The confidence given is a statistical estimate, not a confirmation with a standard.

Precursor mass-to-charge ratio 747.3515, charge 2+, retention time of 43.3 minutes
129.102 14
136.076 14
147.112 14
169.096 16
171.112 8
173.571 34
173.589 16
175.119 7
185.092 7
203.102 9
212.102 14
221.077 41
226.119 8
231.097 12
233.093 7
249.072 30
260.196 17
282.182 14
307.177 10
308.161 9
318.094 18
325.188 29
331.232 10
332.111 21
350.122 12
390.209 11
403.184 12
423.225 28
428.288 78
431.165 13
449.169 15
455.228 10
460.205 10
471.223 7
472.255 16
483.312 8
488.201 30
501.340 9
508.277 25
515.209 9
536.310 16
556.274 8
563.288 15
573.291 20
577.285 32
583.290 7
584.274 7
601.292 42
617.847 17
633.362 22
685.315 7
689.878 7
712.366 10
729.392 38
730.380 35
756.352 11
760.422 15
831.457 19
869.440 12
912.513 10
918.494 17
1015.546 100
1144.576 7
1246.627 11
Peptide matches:
1. C(mmts)VTEPSAGSDVAAIK, very strong, 99%
PTMs: methylthio (MMTS) blocking on C1
Theoretical neutral mass: 1492.6902 Da
Error: -1.1 ppm
Backbone bonds with an ion: 10 of 14
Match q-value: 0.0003
Protein: Medium-chain specific acyl-CoA dehydrogenase, mitochondrial (Acadm, P45952)
Termini: one end was not made by the enzyme
Residues the ladder does not order: C1-V2, G8-D10, V11-A12
What each peak is:
129.102,y1-H2O
147.112,y1
221.077,a2
249.072,b2
260.196,y2
331.232,y3
332.111,b3-H2O
350.122,b3
501.340,y5
508.277,y11 2+
515.209,int(PSAGSD)
760.422,y8
831.457,y9
918.494,y10
1015.546,y11
1144.576,y12

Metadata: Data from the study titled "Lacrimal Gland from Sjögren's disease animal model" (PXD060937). Source organism: Mus musculus. Lacrimal glands lysed in 8 M urea buffer, sonicated; 200 µg protein digested with trypsin/Lys-C on S-Trap; nanoLC (C18, 120 min gradient) on Orbitrap Fusion, DDA top-20 HCD, label-free quantitation. Sample details: material: lacrimal gland; strain: NOR/LtJ (NOD-derived); health: Sjögren's disease model (dry eye); time: 38 weeks of age; extract: urea lysate, S-Trap tryptic digest. Proteolytic enzyme: trypsin. Spectra were recorded on Orbitrap Fusion ETD using HCD fragmentation.